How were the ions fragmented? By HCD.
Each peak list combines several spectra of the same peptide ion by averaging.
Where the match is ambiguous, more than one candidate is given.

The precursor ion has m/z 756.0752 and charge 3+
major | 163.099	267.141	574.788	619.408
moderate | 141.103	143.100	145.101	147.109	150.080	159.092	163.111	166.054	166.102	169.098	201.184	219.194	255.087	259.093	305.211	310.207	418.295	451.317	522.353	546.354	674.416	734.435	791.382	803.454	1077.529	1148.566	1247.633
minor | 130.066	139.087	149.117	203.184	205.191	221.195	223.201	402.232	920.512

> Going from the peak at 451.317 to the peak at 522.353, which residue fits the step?
Gap 71.036: alanine (A), residue mass 71.037.

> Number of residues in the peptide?
Residue count: 14.

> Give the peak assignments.
y1 = 451.317; y2 = 522.353; y3 = 619.408; y3²⁺ = 310.207; y4 = 734.435; y5 = 920.512; b1 = 418.295; b2 = 546.354; b3 = 674.416; b4 = 803.454; b6 = 1077.529; b7 = 1148.566; b8 = 1247.633; W immonium = 159.092; tag ion = 305.211

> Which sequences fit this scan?
[iTRAQ8plex]-LQQEC[Carbamidomethyl]NAVVWDPAK[iTRAQ8plex] [99%]

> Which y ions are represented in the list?
y1, y2, y3, y4 and y5.

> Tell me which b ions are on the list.
b1, b2, b3, b4, b6, b7 and b8.

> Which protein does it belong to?
Uncharacterized protein YkgG (ykgG, P77433), residues 103 to 116.